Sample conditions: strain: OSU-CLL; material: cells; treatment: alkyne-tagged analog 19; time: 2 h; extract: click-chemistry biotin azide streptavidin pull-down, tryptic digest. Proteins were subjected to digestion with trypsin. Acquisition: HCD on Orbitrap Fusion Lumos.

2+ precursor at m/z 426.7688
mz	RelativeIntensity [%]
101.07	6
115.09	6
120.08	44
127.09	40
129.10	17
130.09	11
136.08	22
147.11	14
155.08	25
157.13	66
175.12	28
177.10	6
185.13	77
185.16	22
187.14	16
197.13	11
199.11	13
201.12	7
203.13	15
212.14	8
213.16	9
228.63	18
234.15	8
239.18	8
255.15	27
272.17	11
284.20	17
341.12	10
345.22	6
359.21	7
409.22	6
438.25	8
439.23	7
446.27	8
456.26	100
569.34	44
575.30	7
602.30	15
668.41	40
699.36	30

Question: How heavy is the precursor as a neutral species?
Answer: 851.523 Da, found by subtracting 1.00728 from the m/z and multiplying the difference by 2.

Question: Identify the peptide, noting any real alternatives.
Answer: ALVLPSPR (99%)

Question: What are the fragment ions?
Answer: a2 at 157.13; y1 at 175.12; b2 at 185.13; int LV-CO at 185.16; int LV at 213.16; y4^2 at 228.63; y2-NH3 at 255.15; y2 at 272.17; b3 at 284.20; y3 at 359.21; y4-H2O at 438.25; y4-NH3 at 439.23; y4 at 456.26; y5 at 569.34; y6 at 668.41

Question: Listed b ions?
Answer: b2 and b3.

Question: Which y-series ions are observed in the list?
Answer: y1, y2, y3, y4, y5 and y6.